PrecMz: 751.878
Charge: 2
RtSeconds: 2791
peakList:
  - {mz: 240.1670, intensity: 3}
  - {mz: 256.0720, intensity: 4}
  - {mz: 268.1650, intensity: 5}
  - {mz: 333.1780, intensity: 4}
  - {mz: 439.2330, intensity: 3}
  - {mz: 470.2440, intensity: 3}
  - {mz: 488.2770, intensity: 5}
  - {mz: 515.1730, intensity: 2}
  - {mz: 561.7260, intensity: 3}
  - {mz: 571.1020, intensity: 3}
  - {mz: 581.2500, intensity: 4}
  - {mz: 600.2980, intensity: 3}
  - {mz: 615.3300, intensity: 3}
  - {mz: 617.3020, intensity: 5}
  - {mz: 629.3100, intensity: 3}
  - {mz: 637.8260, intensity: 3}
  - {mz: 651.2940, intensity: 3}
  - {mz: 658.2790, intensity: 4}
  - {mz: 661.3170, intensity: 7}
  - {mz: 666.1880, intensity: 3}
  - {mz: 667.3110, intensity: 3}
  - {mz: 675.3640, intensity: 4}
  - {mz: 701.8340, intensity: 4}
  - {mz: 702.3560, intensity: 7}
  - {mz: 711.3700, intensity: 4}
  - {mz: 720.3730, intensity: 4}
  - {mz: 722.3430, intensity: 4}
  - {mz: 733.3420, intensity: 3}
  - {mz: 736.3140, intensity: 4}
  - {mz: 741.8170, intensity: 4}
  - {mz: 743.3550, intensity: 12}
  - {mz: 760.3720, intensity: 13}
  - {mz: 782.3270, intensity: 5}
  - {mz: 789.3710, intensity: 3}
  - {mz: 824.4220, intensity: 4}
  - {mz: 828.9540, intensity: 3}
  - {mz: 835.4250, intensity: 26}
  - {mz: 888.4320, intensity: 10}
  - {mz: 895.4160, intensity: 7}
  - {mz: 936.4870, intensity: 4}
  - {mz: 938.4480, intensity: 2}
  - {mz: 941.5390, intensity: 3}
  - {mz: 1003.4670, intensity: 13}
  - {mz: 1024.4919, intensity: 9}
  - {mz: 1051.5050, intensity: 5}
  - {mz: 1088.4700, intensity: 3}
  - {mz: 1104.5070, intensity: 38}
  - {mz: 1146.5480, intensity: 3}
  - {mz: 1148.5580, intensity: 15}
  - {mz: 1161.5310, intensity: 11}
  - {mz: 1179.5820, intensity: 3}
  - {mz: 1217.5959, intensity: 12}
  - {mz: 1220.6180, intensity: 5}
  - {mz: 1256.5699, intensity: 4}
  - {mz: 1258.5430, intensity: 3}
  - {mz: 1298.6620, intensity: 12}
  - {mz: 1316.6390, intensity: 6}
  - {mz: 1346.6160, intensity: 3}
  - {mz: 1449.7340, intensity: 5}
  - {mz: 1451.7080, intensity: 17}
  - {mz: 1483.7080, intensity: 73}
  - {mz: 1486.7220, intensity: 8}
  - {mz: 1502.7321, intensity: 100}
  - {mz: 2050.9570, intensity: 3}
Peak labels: 1104.5070 y10 | 1003.4670 y9 | 760.3720 y7 | 1217.5959 y11 | 1298.6620 y12-H2O | 743.3550 y7-NH3 | 888.4320 y8 | 661.3170 y6 | 702.3560 y13^2+ | 268.1650 b3-H2O | 333.1780 y3 | 615.3300 b6 | 600.2980 y11-H2O^2+
Rank 1: VSVLTDQVEAQGEK
Assignment confidence: 90%
PTMs: none
Explained intensity: 25%
Observed mass: 1501.741 Da
Residues the ladder does not order: S2-V3, E9-Q11, G12-K14

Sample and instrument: Sampled organism(s): Homo sapiens. Conditions of this sample: material: esophageal biopsy. Proteolysis: trypsin. The peptides were measured on timsTOF Pro 2.